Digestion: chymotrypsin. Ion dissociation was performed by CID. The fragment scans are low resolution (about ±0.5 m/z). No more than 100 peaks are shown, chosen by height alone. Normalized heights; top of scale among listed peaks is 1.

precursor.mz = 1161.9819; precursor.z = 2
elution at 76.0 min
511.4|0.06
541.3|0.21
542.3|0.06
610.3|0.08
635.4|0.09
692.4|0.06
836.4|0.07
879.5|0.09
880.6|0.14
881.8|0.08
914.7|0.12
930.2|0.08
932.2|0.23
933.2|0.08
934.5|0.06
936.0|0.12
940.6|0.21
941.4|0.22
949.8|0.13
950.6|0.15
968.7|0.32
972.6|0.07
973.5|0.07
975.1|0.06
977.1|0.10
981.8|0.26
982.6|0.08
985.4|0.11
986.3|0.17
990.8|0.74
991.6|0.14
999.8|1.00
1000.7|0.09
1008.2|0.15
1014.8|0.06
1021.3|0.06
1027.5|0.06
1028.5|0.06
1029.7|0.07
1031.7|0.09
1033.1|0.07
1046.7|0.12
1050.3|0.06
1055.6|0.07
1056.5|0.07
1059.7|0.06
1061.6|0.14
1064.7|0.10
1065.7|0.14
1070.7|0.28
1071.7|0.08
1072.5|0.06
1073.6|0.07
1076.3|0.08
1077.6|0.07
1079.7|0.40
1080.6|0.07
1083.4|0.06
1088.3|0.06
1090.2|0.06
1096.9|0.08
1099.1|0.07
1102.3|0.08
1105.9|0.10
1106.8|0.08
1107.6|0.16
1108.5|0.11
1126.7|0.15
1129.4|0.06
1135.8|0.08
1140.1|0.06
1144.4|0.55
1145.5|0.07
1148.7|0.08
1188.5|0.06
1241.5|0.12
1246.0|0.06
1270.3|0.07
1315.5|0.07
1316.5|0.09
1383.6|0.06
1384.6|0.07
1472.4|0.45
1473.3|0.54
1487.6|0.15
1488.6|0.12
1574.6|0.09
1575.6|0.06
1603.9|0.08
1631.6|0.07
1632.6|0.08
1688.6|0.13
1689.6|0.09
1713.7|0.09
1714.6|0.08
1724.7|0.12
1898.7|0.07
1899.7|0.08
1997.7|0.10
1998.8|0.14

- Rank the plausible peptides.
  {"C(+57.02)AGHLAGGTDSC(+57.02)QGDSGGPLVC(+57.02)F": "99%"}

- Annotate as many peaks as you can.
  511.4 [a5] | 610.3 [b6] | 635.4 [y5] | 692.4 [y6] | 836.4 [y8] | 940.6 [b10] | 999.8 [b21 2+] | 1027.5 [b11] | 1046.7 [y21 2+] | 1079.7 [b22 2+] | 1315.5 [b13] | 1383.6 [y13] | 1487.6 [b15] | 1488.6 [b15 isotope] | 1574.6 [b16] | 1575.6 [b16 isotope] | 1631.6 [b17] | 1632.6 [b17 isotope] | 1688.6 [b18] | 1689.6 [b18 isotope] | 1713.7 [y17] | 1714.6 [y17 isotope] | 1898.7 [b20] | 1899.7 [b20 isotope] | 1997.7 [b21] | 1998.8 [b21 isotope]